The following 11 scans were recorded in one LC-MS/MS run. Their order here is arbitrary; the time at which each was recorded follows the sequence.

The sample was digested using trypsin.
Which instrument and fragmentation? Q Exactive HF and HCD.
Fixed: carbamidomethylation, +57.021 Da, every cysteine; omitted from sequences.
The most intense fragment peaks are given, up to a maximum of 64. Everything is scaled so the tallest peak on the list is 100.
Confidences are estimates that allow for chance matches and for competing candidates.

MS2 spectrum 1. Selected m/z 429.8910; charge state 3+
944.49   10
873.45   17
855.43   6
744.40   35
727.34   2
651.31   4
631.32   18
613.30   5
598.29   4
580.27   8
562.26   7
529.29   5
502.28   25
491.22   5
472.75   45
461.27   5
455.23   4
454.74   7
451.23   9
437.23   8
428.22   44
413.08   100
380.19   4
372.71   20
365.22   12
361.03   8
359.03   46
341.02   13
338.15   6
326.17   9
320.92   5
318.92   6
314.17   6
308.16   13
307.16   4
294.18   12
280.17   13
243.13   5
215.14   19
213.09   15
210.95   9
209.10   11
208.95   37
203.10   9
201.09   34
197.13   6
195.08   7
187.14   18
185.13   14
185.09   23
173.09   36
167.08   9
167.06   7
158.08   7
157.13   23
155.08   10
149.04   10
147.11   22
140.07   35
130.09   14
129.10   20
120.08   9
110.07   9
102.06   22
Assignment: ETLAELEHAFK
Reliability: 99%
Runners-up: none close
What each peak is: 102.06 is a1; 110.07 is immonium H; 120.08 is immonium F; 129.10 is y1-H2O; 130.09 is y1-NH3; 147.11 is y1; 203.10 is a2; 213.09 is b2-H2O; 294.18 is y2; 307.16 is y5-H2O 2+; 314.17 is internal-LAE; 326.17 is b3-H2O; 338.15 is internal-EHA; 365.22 is y3; 372.71 is y6 2+; 380.19 is internal-LEH; 428.22 is y7-H2O 2+; 437.23 is y7 2+; 451.23 is internal-LEHA; 472.75 is y8 2+; 502.28 is y4; 529.29 is y9 2+; 613.30 is y5-H2O; 631.32 is y5; 744.40 is y6; 855.43 is y7-H2O; 873.45 is y7; 944.49 is y8
tR = 102.2 min

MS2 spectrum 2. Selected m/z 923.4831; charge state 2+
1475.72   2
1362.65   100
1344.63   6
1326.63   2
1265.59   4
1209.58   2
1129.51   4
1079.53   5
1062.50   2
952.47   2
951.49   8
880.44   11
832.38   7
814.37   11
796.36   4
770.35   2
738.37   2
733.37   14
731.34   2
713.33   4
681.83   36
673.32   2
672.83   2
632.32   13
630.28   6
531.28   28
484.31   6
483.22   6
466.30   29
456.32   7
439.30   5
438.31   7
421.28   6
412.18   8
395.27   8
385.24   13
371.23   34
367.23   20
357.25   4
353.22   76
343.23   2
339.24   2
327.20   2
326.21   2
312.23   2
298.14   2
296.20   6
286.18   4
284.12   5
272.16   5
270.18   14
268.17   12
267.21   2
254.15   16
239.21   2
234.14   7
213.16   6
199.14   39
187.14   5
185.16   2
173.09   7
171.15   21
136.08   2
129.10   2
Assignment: IVATIPGDQAFTTPAESK
Reliability: 99%
Runners-up: none close
What each peak is: 129.10 is y1-H2O; 185.16 is a2; 213.16 is b2; 234.14 is y2; 357.25 is a4; 367.23 is b4-H2O; 385.24 is b4; 531.28 is y5; 632.32 is y6; 733.37 is y7; 880.44 is y8; 951.49 is y9; 1062.50 is y10-NH3; 1079.53 is y10
tR = 93.7 min

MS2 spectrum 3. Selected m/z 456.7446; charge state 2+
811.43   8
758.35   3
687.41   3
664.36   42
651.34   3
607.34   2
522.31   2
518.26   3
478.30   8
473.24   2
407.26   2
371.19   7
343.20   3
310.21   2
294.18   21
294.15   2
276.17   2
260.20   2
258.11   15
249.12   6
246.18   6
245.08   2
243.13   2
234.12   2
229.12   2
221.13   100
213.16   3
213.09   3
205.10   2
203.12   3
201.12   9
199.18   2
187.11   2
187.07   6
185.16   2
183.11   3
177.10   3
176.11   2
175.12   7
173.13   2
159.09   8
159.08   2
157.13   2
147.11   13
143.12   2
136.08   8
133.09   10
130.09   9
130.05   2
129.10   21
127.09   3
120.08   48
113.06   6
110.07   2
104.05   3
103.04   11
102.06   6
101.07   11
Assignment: TFGEALFK
Reliability: 99%
Runners-up: none close
What each peak is: 102.06 is immonium E; 120.08 is immonium F; 129.10 is y1-H2O; 130.09 is y1-NH3; 147.11 is y1; 159.08 is internal-GE-CO; 177.10 is internal-FG-CO; 187.07 is internal-GE; 205.10 is internal-FG; 221.13 is a2; 249.12 is b2; 258.11 is internal-GEA; 276.17 is y2-H2O; 294.18 is y2; 371.19 is internal-GEAL; 407.26 is y3; 478.30 is y4; 607.34 is y5; 664.36 is y6; 811.43 is y7
tR = 92.5 min

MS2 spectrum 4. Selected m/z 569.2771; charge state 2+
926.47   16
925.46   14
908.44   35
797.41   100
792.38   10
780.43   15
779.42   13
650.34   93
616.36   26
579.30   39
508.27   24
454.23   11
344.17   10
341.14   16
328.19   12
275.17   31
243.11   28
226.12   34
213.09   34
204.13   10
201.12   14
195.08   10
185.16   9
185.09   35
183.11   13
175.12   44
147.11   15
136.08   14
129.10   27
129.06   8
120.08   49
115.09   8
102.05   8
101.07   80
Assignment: DPQFAAFWR
Reliability: 99%
Runners-up: none close
What each peak is: 101.07 is immonium Q; 120.08 is immonium F; 175.12 is y1; 185.09 is a2; 195.08 is b2-H2O; 213.09 is b2; 226.12 is internal-PQ; 341.14 is b3; 344.17 is y2-NH3; 508.27 is y3; 579.30 is y4; 650.34 is y5; 797.41 is y6; 908.44 is y7-NH3; 925.46 is y7
tR = 115.6 min

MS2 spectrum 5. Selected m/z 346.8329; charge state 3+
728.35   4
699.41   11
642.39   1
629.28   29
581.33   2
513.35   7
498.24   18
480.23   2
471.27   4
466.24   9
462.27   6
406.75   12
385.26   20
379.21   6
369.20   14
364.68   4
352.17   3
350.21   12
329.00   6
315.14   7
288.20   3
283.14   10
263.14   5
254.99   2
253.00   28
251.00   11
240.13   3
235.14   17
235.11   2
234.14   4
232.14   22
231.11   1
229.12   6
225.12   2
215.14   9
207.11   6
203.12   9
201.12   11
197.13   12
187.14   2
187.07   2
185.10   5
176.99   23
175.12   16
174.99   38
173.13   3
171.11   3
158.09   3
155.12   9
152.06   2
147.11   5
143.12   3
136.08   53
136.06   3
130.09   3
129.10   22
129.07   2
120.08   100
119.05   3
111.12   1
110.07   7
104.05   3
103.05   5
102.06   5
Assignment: FYVMEHGR
Reliability: 99%
Runners-up: none close
What each peak is: 102.06 is immonium E; 104.05 is immonium M; 110.07 is immonium H; 120.08 is immonium F; 136.08 is immonium Y; 158.09 is y1-NH3; 175.12 is y1; 185.10 is y3 2+; 203.12 is internal-VM-CO; 231.11 is internal-VM; 232.14 is y2; 235.14 is internal-YV-CO; 263.14 is internal-YV; 283.14 is a2; 315.14 is y5 2+; 352.17 is y3-NH3; 364.68 is y6 2+; 369.20 is y3; 480.23 is y4-H2O; 498.24 is y4; 629.28 is y5; 728.35 is y6
Apparently also in the isolation window: VELGEKPLR, 3+, precursor 347.54. Ions: 229.12 is b2; 288.20 is y2; 385.26 is y3; 513.35 is y4; 642.39 is y5; 699.41 is y6
tR = 45.8 min

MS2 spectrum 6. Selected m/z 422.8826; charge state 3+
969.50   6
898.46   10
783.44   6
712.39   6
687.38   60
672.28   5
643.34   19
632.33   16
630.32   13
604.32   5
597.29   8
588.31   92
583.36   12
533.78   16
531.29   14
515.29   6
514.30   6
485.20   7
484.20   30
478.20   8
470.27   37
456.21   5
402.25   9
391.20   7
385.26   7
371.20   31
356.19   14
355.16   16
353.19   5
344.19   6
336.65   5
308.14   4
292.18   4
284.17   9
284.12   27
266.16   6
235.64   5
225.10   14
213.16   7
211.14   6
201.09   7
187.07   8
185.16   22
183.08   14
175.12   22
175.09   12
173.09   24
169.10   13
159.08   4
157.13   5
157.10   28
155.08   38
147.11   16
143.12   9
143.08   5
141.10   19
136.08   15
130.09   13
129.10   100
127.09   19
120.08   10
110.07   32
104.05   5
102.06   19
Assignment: EAPADAEIVSHK
Reliability: 99%
Runners-up: none close
What each peak is: 102.06 is a1; 110.07 is immonium H; 129.10 is y1-H2O; 130.09 is y1-NH3; 147.11 is y1; 173.09 is a2; 183.08 is b2-H2O; 201.09 is b2; 235.64 is y4 2+; 266.16 is y2-H2O; 284.12 is internal-PAD; 284.17 is y2; 292.18 is y5 2+; 353.19 is y3-H2O; 355.16 is internal-APAD; 356.19 is y10 3+; 371.20 is y3; 456.21 is a5; 470.27 is y4; 484.20 is b5; 533.78 is y10 2+; 583.36 is y5; 597.29 is internal-PADAEI; 783.44 is y7; 898.46 is y8; 969.50 is y9
tR = 36.5 min

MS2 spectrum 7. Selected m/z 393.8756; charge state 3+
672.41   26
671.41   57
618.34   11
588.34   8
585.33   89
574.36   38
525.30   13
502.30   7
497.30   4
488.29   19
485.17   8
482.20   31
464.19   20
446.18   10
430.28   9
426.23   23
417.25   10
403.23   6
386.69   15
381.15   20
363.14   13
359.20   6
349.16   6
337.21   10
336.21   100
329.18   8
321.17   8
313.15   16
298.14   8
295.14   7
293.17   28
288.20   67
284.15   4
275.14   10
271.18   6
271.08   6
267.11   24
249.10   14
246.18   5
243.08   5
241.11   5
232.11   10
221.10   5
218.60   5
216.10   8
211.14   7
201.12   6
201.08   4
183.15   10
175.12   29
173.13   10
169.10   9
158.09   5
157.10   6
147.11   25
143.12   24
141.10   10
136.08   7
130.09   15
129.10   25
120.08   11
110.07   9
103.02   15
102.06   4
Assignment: EHNTIPAELR
Reliability: 99%
Runners-up: none close
What each peak is: 102.06 is a1; 110.07 is immonium H; 158.09 is y1-NH3; 175.12 is y1; 249.10 is b2-H2O; 267.11 is b2; 271.18 is y2-NH3; 288.20 is y2; 293.17 is y5 2+; 298.14 is internal-PAE; 329.18 is internal-NTI; 363.14 is b3-H2O; 381.15 is b3; 417.25 is y3; 426.23 is internal-NTIP; 464.19 is b4-H2O; 482.20 is b4; 488.29 is y4; 585.33 is y5
tR = 47.1 min

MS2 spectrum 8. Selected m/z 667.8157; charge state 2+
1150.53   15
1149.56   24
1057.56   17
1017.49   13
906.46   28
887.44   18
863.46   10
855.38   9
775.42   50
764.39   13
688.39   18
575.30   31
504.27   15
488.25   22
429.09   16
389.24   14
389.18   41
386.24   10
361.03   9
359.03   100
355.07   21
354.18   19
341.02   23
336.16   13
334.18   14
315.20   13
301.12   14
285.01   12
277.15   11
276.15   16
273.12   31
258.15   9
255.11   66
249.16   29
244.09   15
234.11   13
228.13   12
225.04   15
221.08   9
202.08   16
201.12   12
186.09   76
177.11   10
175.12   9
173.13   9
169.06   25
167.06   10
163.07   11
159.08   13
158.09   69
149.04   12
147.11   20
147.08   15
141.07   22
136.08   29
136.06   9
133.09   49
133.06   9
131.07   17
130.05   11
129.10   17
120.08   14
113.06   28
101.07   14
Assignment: NADQMSLADIEK
Reliability: 99%
Runners-up: none close
What each peak is: 101.07 is immonium Q; 129.10 is y1-H2O; 147.11 is y1; 158.09 is a2; 169.06 is b2-NH3; 186.09 is b2; 258.15 is y2-H2O; 273.12 is a3; 276.15 is y2; 301.12 is b3; 389.24 is y3; 504.27 is y4; 575.30 is y5; 688.39 is y6; 775.42 is y7; 906.46 is y8; 1017.49 is y9-NH3; 1149.56 is y10
tR = 75.7 min

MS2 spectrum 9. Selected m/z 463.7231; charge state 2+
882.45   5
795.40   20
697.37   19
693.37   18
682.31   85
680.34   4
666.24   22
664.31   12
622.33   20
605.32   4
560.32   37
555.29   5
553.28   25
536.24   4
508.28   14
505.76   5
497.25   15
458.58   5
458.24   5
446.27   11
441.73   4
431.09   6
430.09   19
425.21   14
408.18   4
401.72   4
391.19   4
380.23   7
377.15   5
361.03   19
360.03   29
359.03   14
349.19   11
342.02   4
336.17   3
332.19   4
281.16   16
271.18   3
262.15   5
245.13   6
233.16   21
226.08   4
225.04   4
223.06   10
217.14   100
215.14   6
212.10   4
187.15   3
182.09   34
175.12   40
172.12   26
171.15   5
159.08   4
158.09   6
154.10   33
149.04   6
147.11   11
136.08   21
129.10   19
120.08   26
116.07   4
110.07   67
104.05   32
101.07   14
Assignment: MIEQYSR
Reliability: 99%
Runners-up: none close
What each peak is: 101.07 is immonium Q; 104.05 is immonium M; 136.08 is immonium Y; 158.09 is y1-NH3; 175.12 is y1; 217.14 is a2; 245.13 is b2; 262.15 is y2; 408.18 is y3-NH3; 425.21 is y3; 536.24 is y4-NH3; 553.28 is y4; 664.31 is y5-H2O; 682.31 is y5; 795.40 is y6
tR = 27.4 min

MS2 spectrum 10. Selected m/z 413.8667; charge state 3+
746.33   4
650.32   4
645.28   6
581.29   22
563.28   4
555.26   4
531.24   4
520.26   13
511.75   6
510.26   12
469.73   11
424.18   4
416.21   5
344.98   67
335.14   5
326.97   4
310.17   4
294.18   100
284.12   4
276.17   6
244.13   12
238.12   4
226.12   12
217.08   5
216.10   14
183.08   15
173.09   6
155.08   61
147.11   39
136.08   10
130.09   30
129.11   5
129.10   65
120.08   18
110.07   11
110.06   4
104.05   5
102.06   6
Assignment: EATNDKATDFK
Reliability: 99%
Runners-up: none close
What each peak is: 102.06 is a1; 120.08 is immonium F; 129.10 is y1-H2O; 130.09 is y1-NH3; 147.11 is y1; 173.09 is a2; 183.08 is b2-H2O; 216.10 is internal-TN; 217.08 is internal-TD; 244.13 is internal-DK; 276.17 is y2-H2O; 284.12 is b3-H2O; 294.18 is y2; 469.73 is y8 2+; 510.26 is y4; 511.75 is y9-NH3 2+; 520.26 is y9 2+; 563.28 is y5-H2O; 581.29 is y5
tR = 17.5 min

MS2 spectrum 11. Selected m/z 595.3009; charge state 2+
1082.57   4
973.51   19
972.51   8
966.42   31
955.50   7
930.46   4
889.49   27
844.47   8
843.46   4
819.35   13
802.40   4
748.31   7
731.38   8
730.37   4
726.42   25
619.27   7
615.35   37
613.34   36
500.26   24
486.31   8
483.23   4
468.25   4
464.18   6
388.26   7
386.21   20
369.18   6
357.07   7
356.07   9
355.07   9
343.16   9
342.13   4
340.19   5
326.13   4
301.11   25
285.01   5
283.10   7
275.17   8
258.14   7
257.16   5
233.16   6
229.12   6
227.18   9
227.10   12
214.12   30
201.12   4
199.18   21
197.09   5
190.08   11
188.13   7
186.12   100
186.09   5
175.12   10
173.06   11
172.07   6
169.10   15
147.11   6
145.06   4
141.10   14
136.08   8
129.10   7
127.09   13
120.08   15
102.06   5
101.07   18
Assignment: DGQYLLNPNR
Reliability: 99%
Runners-up: none close
What each peak is: 101.07 is immonium Q; 136.08 is immonium Y; 145.06 is a2; 173.06 is b2; 175.12 is y1; 283.10 is b3-H2O; 301.11 is b3; 386.21 is y3; 464.18 is b4; 483.23 is y4-NH3; 500.26 is y4; 613.34 is y5; 726.42 is y6; 889.49 is y7
tR = 61.7 min